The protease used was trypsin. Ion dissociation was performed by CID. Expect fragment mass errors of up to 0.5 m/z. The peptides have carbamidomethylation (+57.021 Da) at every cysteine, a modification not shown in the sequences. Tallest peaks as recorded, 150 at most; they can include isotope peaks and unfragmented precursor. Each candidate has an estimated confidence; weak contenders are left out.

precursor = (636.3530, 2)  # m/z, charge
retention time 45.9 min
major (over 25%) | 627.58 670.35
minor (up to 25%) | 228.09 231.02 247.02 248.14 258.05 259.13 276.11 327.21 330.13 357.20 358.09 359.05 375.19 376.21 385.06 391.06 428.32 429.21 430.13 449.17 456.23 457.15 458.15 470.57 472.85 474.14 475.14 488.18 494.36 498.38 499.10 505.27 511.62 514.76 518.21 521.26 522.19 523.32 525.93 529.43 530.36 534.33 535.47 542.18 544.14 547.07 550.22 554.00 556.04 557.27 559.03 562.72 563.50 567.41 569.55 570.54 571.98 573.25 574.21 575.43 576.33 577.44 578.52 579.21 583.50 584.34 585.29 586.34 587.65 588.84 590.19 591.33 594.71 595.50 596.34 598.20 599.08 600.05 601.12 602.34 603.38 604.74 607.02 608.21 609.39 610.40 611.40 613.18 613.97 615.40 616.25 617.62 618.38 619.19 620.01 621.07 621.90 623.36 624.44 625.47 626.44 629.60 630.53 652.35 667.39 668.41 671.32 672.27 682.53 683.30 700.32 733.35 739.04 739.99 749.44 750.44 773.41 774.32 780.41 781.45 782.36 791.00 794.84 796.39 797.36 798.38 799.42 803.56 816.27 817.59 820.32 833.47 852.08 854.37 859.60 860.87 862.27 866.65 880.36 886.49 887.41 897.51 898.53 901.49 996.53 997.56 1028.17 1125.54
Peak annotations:
m/z 670.35: y6
m/z 798.38: y7 +Q
m/z 897.51: y8 +V
m/z 474.14: b4
m/z 602.34: b5 +Q
m/z 781.45: y7-NH3
m/z 457.15: b4-NH3
m/z 584.34: b5-H2O
m/z 585.29: b5-NH3
m/z 627.58: parent-H2O++
m/z 475.14: b4 isotope
m/z 586.34: b5-NH3 isotope
m/z 603.38: b5 isotope
m/z 671.32: y6 isotope
m/z 782.36: y7-NH3 isotope
m/z 799.42: y7 isotope
m/z 898.53: y8 isotope
Shortlist: {"QFVVQPPTVEK": "99%"}
Mods: none | Chemical formula: C59H94N14O17 | Monoisotopic mass: 1270.6921 Da | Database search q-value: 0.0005 | Observed mass: 1270.691 Da | Order not fixed by the main ion series: Q1-V3, P6-K11